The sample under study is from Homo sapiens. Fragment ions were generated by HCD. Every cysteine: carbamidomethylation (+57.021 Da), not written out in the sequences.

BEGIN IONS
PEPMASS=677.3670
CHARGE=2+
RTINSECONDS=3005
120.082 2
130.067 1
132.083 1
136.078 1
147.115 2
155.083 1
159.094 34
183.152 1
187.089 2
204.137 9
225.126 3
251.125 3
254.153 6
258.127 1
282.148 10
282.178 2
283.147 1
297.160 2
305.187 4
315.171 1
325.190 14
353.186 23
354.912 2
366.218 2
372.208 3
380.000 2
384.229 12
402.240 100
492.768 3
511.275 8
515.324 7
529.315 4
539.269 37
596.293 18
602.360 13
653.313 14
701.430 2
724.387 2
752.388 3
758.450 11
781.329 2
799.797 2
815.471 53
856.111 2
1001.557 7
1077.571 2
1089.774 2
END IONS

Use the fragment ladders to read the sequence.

Neutral precursor mass: 1352.719 Da, from m/z 677.3670 at charge 2+.

y series read C-terminus first; origin at water plus a proton (19.018):
y1 147.115: +128.097 = K
y2 204.137: +57.022 = G
y3 305.187: +101.050 = T
y4 402.240: +97.053 = P
y5 515.324: +113.084 = L/I
y6 602.360: +87.036 = S
y7 701.430: +99.070 = V
y8 758.450: +57.020 = G
y9 815.471: +57.021 = G
y10 1001.557: +186.086 = W
What is left from the last y ion to MH+: 352.17 = residues not identified by this step

Series: b; read from: N-terminus; start: a proton (1.007):
b? 225.126: +224.119 = residues not identified by this step
b? 282.148: +57.022 = G
b? 353.186: +71.038 = A
b? 539.269: +186.083 = W
b? 596.293: +57.024 = G
b? 653.313: +57.020 = G
b? 752.388: +99.075 = V

So far the sequence reads [gap 224.119]GAWGGVSLPTGK, with masses in place of the unread parts. Each L may be isoleucine.

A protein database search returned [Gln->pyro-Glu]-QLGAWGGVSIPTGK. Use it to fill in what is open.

224.119: [Gln->pyro-Glu]-QL, 224.116 by calculation
Total: 1352.709 Da calculated, 1352.719 Da from the precursor.

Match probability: 99%
Peak assignments: [(147.115, "y1"), (159.094, "immonium W"), (204.137, "y2"), (225.126, "b2"), (254.153, "a3"), (258.127, "int. AW"), (282.148, "b3"), (305.187, "y3"), (325.190, "a4"), (353.186, "b4"), (384.229, "y4-H2O"), (402.240, "y4"), (492.768, "y10-NH3 2+"), (511.275, "a5"), (515.324, "y5"), (539.269, "b5"), (596.293, "b6"), (602.360, "y6"), (653.313, "b7"), (701.430, "y7"), (724.387, "a8"), (752.388, "b8"), (758.450, "y8"), (815.471, "y9"), (1001.557, "y10")]